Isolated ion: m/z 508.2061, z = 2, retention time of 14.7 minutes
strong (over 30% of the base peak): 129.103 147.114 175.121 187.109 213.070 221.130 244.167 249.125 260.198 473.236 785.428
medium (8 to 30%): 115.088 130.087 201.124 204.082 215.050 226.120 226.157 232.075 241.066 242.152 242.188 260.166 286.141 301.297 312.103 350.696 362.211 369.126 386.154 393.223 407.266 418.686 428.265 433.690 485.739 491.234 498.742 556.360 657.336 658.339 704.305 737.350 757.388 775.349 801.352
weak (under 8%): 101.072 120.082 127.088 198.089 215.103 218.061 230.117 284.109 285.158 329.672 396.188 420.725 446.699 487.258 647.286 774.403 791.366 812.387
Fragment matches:
mz,ion
101.072,imm Q
129.103,y_1-H2O
130.087,y_1-NH3
147.114,y_1
213.070,a_2
226.120,internal-PAG
226.157,y_2-H2O
241.066,b_2
244.167,y_2
284.109,a_3
312.103,b_3
369.126,b_4
386.154,internal-PAGC(cam)
487.258,y_4
647.286,y_5
704.305,y_6
775.349,y_7
Best match: C(pyrocam)PAGC(cam)QDPK (more likely than not, 75%)
Measured neutral mass: 1014.398 Da

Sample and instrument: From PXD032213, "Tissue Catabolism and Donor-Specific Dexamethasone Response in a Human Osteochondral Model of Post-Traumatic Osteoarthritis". In terms of species, the sample is from Homo sapiens. Sample details: material: explant culture medium; clinical group: normal (Collins grade 0-1); treatment: mechanical injury + TNF-alpha/IL-6/sIL-6R; dose: 60% strain impact; 25 ng/mL TNF-alpha + 50 ng/mL IL-6 + 250 ng/mL sIL-6R; time: pooled medium days 3-21; medium: low-glucose phenol red-free DMEM. The protease used was trypsin. Which instrument and fragmentation? Q Exactive HF-X and HCD.